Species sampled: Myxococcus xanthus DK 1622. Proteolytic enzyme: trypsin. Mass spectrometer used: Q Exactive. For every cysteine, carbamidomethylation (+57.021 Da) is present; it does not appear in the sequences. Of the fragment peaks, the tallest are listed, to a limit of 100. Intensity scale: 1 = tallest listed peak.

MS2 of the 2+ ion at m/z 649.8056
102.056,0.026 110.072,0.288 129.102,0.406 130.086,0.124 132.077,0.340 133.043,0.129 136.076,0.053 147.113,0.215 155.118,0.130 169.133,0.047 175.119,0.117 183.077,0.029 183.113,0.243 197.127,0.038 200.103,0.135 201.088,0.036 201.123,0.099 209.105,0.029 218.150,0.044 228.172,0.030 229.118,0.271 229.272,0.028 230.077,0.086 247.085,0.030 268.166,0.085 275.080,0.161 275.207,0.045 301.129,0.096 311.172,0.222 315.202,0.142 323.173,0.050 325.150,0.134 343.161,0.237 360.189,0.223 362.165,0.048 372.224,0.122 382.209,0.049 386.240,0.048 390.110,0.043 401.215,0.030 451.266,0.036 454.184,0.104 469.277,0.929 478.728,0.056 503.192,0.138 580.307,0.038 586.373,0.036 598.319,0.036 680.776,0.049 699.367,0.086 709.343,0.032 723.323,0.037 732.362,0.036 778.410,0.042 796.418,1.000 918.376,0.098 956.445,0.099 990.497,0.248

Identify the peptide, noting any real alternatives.
LDNCPTEPGPAK [99%]

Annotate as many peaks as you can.
| m/z | ion |
|---|---|
| 796.418 | y8 |
| 469.277 | y5 |
| 129.102 | y1-H2O |
| 229.118 | b2 |
| 343.161 | b3 |
| 147.113 | y1 |
| 275.080 | int. NC |
| 315.202 | y3 |
| 503.192 | b4 |
| 325.150 | b3-H2O |
| 133.043 | immonium C(cam) |
| 130.086 | y1-NH3 |
| 372.224 | y4 |
| 201.123 | a2 |
| 956.445 | y9 |
| 699.367 | y7 |
| 230.077 | int. DN |
| 478.728 | y9++ |
| 323.173 | int. PGPA |
| 218.150 | y2 |
| 390.110 | int. DNC |
| 778.410 | y8-H2O |
| 580.307 | y6-H2O |
| 598.319 | y6 |
| 247.085 | int. NC-CO |
| 102.056 | immonium E |

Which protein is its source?
OmpA domain protein (MXAN_5042, Q1D2C6), residues 484 to 495.

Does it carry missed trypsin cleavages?
Missed sites: 0.